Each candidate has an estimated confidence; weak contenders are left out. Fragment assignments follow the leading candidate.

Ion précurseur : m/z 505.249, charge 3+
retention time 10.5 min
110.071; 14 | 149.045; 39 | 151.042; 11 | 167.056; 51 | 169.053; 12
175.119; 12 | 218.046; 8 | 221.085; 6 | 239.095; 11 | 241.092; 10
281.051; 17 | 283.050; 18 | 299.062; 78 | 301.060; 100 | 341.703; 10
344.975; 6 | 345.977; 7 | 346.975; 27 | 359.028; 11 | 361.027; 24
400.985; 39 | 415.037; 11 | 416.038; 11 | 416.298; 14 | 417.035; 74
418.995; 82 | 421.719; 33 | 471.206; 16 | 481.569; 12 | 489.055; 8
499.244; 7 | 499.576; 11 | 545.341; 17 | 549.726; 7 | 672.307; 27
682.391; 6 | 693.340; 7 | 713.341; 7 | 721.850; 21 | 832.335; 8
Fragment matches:
* 175.119 = y1 +R
* 416.298 = y3 +KI
* 545.341 = y4 +E
* 341.703 = y5++ +H
* 421.719 = y6++ +C[Carbamidomethyl]
* 693.340 = y11++
* 721.850 = y12++ +G
* 481.569 = y12+++
* 672.307 = b7
* 832.335 = b8 +C[Carbamidomethyl]
* 549.726 = b10++ +HE
* 713.341 = y12-NH3++
* 499.244 = precursor-H2O+++
* 499.576 = precursor-NH3+++
* 110.071 = Imm-H
Ranking:
* AGGSRQDC[Carbamidomethyl]HEKIR	0.99
Intensity explained: 23%
Bond coverage: 7 of 12
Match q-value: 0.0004
Organism: Homo sapiens
Measured neutral mass: 1512.725 Da
Order not shown by the fragments: G3-D7, K11-I12

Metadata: The sample material stems from Homo sapiens. Protein cleavage by trypsin. The spectra come from Q Exactive, and fragmentation was by HCD.